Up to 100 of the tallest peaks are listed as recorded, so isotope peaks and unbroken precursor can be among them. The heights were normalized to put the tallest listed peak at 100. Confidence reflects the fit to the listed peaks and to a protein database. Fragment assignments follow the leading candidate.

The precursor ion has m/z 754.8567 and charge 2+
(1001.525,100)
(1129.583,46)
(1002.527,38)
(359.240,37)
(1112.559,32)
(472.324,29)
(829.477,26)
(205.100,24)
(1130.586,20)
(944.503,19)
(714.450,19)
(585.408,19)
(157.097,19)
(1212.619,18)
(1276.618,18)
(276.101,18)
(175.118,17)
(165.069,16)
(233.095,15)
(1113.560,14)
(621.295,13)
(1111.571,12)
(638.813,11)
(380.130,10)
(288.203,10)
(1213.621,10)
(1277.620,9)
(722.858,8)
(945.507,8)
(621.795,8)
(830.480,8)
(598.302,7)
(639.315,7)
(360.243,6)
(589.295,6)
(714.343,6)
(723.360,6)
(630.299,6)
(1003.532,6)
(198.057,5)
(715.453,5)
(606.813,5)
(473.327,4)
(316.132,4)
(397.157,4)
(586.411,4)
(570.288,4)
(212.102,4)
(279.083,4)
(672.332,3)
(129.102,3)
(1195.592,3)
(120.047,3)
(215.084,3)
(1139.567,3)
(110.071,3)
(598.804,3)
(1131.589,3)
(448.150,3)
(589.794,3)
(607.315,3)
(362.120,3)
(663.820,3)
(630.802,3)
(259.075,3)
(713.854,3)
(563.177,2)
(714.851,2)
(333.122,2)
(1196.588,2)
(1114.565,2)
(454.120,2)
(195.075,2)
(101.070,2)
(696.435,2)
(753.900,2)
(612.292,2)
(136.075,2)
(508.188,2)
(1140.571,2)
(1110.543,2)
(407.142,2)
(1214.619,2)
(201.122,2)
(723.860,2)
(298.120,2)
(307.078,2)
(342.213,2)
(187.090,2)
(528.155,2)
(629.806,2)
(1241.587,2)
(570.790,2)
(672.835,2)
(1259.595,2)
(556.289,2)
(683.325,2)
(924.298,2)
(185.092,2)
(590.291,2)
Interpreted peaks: y1 175.118, y2 288.203, y3 359.240, y4 472.324, y5 585.408, y6 714.450, y7 829.477, y8 944.503, y9 1001.525, y10 1129.583, y11 1276.618, y11^2 638.813, b2 233.095, b3 380.130, b4 508.188, b8 924.298, y3-17 342.213, y6-18 696.435, y10-18 1111.571, y10-17 1112.559, y10-18^2 556.289, y11-64 1212.619, y11-17 1259.595, y11-64^2 606.813, y11-18^2 629.806, y11-17^2 630.299, b2-18 215.084, b3-64 316.132, b3-18 362.120, a2 205.100, precursor-64^2 722.858, int. M[Oxidation]Q 276.101, int. MM[Oxidation] 279.083, int. M[Oxidation]QG 333.122, int. MM[Oxidation]Q 407.142, int. M[Oxidation]QGD 448.150, imm(Q) 101.070, y3+i 360.243, y4+i 473.327, y5+i 586.411, y11-64^2+i 607.315, y11-17^2+i 630.802, y11^2+i 639.315, y6+i 715.453, precursor-64^2+i 723.360, precursor-64^2+2i 723.860, y7+i 830.480, y8+i 945.507, y9+i 1002.527, y9+2i 1003.532, y10-17+i 1113.560, y10-17+2i 1114.565, y10+i 1130.586, y10+2i 1131.589, y11-64+i 1213.621, y11-64+2i 1214.619, y11+i 1277.620
Rank 1: TMM[Oxidation]QGDDEIIALR
Chance of being right: 0.99
Mods: oxidation on M3
Theoretical neutral mass: 1507.7011 Da
Mass error: -1.5 ppm

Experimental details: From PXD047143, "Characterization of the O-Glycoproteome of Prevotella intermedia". The sample is from Prevotella intermedia ATCC 25611 = DSM 20706. The sample: strain: ATCC 25611. The digest was prepared with trypsin. Mass spectrometer used: Orbitrap Fusion Lumos.